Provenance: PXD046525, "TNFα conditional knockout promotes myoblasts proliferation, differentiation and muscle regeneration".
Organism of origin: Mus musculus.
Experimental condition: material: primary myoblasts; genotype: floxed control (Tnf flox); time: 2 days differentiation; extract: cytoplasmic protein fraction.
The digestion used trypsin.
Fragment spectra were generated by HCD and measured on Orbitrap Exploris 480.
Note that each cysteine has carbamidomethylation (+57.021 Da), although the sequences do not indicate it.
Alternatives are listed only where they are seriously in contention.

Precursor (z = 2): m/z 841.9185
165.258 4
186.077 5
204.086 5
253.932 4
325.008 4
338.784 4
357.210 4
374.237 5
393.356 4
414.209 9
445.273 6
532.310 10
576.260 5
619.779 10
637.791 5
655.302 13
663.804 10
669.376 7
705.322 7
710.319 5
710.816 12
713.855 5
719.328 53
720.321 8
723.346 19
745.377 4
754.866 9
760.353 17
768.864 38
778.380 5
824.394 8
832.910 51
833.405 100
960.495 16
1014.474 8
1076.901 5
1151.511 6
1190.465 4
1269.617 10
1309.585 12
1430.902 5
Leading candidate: QERPPDYQHSAQVK, 99%
PTMs: none; Theoretical neutral mass: 1681.8172 Da; Matched intensity: 81%; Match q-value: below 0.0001; Organism: Mus musculus; Neutral mass: 1681.822 Da; Residues whose order the peaks leave open: Q1-R3, P4-D6, Y7-Q8
What each peak is: 357.210 (y3-NH3), 374.237 (y3), 414.209 (b3), 445.273 (y4), 532.310 (y5), 576.260 (b9++), 619.779 (b10++), 655.302 (b11++), 669.376 (y6), 705.322 (b6-H2O), 710.319 (b12-H2O++), 710.816 (b12-NH3++), 719.328 (b12++), 723.346 (b6), 760.353 (b13-NH3++), 768.864 (b13++), 832.910 (parent-H2O++), 833.405 (parent-NH3++), 960.495 (y8), 1014.474 (b8), 1151.511 (b9), 1269.617 (y11), 1309.585 (b11)